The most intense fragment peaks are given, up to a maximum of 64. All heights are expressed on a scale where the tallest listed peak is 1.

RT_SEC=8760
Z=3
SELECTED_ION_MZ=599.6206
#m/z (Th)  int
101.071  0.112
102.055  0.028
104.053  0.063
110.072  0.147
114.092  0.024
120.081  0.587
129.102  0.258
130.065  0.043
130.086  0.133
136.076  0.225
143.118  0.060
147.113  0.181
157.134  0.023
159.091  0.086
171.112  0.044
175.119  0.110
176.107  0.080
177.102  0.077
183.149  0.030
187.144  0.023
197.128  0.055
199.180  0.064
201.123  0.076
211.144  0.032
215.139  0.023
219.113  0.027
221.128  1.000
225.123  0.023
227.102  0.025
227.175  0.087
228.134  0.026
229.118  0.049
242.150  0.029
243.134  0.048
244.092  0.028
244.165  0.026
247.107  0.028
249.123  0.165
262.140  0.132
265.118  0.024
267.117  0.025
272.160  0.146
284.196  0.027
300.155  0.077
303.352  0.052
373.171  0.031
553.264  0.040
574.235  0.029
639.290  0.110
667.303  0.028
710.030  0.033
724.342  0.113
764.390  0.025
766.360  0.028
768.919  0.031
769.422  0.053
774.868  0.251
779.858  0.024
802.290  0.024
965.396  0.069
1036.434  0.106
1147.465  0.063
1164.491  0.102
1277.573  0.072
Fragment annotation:
m/z 147.11: y1 +K
m/z 262.14: y2 +D
m/z 553.26: y4 +YQ
m/z 667.30: y5 +N
m/z 965.40: y7 +FE[+21.9819]
m/z 1036.43: y8 +A
m/z 1164.49: y9 +Q
m/z 1277.57: y10 +I
m/z 639.29: y10^2+
m/z 724.34: y12^2+ +GI
m/z 774.87: y13^2+ +T
m/z 249.12: b2 +TF
m/z 129.10: y1-H2O
m/z 130.09: y1-NH3
m/z 373.17: y3-NH3
m/z 1147.47: y9-NH3
m/z 574.24: y9-NH3^2+
m/z 766.36: y13-NH3^2+
m/z 221.13: a2
m/z 143.12: GI-CO internal
m/z 171.11: GI internal
m/z 199.18: II-CO internal
m/z 219.11: AF internal
m/z 227.18: II internal
m/z 242.15: IQ internal
m/z 244.09: QD internal
m/z 272.16: TGI internal
m/z 284.20: GII internal
m/z 101.07: Imm-Q
m/z 120.08: Imm-F
m/z 136.08: Imm-Y
Leading candidate: TFTGIIQAFENYQDK with a sodium ion in place of a proton (+21.982 Da); the site is not settled (confidence 90%)
Precursor neutral mass: 1795.840 Da

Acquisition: Sample details: organism: microbial mat metagenome (Epsilon- and Gammaproteobacteria); material: filamentous microbial biofilm; setting: shallow-water marine gas vent, about 3 m depth; extract: total protein, Laemmli buffer and urea, in-gel trypsin digest; method: label-free nanoLC-MS/MS, C18, Q Exactive HF, data-dependent acquisition. The peptides come from proteins digested with trypsin.